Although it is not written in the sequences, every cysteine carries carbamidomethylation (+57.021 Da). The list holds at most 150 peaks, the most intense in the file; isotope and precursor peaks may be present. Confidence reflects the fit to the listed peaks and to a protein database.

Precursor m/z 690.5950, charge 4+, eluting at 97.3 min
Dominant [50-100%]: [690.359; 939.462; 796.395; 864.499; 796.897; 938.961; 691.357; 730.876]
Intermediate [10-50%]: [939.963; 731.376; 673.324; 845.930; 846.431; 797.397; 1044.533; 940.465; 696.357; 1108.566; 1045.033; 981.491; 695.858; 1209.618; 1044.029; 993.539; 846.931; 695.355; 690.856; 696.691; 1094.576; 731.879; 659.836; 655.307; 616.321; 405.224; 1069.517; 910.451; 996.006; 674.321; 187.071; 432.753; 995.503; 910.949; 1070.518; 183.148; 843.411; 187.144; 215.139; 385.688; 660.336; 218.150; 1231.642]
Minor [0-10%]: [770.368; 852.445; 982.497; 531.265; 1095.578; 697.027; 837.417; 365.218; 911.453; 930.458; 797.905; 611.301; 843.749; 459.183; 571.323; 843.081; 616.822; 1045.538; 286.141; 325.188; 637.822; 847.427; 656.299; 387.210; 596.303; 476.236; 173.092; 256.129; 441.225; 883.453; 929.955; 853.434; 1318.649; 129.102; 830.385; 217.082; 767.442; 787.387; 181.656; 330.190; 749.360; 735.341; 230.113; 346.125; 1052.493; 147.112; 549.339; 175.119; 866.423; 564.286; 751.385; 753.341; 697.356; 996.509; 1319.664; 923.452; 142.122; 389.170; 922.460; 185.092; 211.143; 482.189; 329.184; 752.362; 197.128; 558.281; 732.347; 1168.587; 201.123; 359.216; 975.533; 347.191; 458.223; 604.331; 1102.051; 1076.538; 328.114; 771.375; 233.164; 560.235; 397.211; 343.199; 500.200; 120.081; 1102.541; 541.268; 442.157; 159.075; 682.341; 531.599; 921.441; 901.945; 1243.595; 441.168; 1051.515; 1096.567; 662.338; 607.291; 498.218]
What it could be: {"LTQTNDPLGEVMAASHIETFKEEAK": "almost certain"}
PTMs: none | Mass error: +0.9 ppm | Backbone bonds with an ion: 20 of 24 | From protein: Chorismate pyruvate-lyase (Rv2949c, P9WIC5)
Ions assigned: immonium F (120.081); y1-H2O (129.102); y1 (147.112); int(AS) (159.075); int(PL-CO) (183.148); int(GE) (187.071); a2 (187.144); b2-H2O (197.128); y2-NH3 (201.123); int(PL) (211.143); b2 (215.139); y2 (218.150); int(TQ) (230.113); int(GEV) (286.141); b3-H2O (325.188); y3-H2O (329.184); b3 (343.199); y3 (347.191); int(PLGE) (397.211); y4-H2O (458.223); int(QTND) (459.183); y4 (476.236); y14^3+ (531.265); y14^3+ iso1 (531.599); b5-NH3 (541.268); y15^3+ (564.286); y5 (604.331); y10^2+ (616.321); y10^2+ iso1 (616.822); b6-H2O (655.307); y11^2+ (659.836); y11^2+ iso1 (660.336); y12^2+ (695.355); y12^2+ iso1 (695.858); y19^3+ (696.357); y19^3+ iso1 (696.691); y19^3+ iso2 (697.027); y19^3+ iso3 (697.356); y13^2+ (730.876); y13^2+ iso1 (731.376); y13^2+ iso2 (731.879); b7-H2O (752.362); b7-NH3 (753.341); b7 (770.368); b7 iso1 (771.375); y14-H2O^2+ (787.387); y14^2+ (796.395); y14^2+ iso1 (796.897); y14^2+ iso2 (797.397); y14^2+ iso3 (797.905); y15-NH3^2+ (837.417); y15^2+ (845.930); y15^2+ iso1 (846.431); y15^2+ iso2 (846.931); y15^2+ iso3 (847.427); y7 (852.445); b8-NH3 (866.423); b8 (883.453); y16-NH3^2+ (901.945); y16^2+ (910.451); y16^2+ iso1 (910.949); y16^2+ iso2 (911.453); b9-H2O (922.460); b9-NH3 (923.452); y17-H2O^2+ (929.955); y17-H2O^2+ iso1 (930.458); y17^2+ (938.961); y17^2+ iso1 (939.462); y17^2+ iso2 (939.963); y17^2+ iso3 (940.465); y8 (981.491); y8 iso1 (982.497); y18^2+ (995.503); y18^2+ iso1 (996.006); y18^2+ iso2 (996.509); y19^2+ (1044.029); y19^2+ iso1 (1044.533); y19^2+ iso2 (1045.033); y19^2+ iso3 (1045.538); b10-H2O (1051.515); b10-NH3 (1052.493); b10 (1069.517); b10 iso1 (1070.518); y9 (1094.576); y9 iso1 (1095.578); b11 (1168.587); y10 (1231.642)
Likely also present: ATTDEPFAALAFK/2 at m/z 691.35, with b2 (173.092); y3 (365.218); b4 (389.170); y5 (549.339); y7 (767.442); y8 (864.499); y9 (993.539); y10 (1108.566); y11 (1209.618)

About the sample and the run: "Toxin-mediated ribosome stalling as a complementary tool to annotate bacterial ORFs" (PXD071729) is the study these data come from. Species sampled: Mycobacterium tuberculosis H37Rv. Proteolysis was carried out with trypsin. What were the spectra measured on? Orbitrap Eclipse.